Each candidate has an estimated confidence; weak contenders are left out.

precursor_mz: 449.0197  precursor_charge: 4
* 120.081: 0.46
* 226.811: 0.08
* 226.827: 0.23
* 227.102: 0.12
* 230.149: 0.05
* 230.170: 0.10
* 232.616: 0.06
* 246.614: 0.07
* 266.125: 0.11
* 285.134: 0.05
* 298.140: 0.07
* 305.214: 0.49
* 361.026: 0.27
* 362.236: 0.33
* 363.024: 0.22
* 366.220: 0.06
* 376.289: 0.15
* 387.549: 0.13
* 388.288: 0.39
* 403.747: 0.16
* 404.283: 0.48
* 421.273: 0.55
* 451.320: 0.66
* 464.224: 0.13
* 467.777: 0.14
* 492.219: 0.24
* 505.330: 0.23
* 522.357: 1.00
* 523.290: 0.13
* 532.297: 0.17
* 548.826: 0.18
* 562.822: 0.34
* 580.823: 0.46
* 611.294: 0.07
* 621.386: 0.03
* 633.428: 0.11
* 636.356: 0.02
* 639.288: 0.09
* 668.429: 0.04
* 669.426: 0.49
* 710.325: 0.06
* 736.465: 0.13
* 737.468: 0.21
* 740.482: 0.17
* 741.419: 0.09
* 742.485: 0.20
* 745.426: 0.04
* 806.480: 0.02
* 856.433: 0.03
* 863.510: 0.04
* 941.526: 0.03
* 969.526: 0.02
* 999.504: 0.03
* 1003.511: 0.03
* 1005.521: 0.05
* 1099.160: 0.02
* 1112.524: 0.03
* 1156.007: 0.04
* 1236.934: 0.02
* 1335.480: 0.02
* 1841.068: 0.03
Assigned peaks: 522.357 is y2 | 451.320 is y1 | 669.426 is y3 | 305.214 is tag ion | 120.081 is Imm-F | 580.823 is y8(2+) | 562.822 is b8(2+) | 492.219 is internal PEAGH | 505.330 is y2-NH3 | 532.297 is y7(2+) | 403.747 is y4(2+) | 467.777 is y6(2+) | 523.290 is y7-H2O(2+) | 387.549 is y8(3+) | 227.102 is internal PE | 266.125 is internal AGH | 633.428 is b3 | 639.288 is internal PEAGHF | 298.140 is internal PEA | 285.134 is internal HF | 863.510 is y5 | 806.480 is y4 | 636.356 is b9(2+)
Putative peptide: VTK[+304.2071]PEAGHFAK[+304.2071] 99%
Mass error: +0.2 ppm
Intensity explained: 55%
Backbone bonds with an ion: 8 of 10
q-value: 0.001
Stretches of unproven order: V1-K3

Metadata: The peptides result from digestion with trypsin. Spectra were acquired on Orbitrap Fusion Lumos.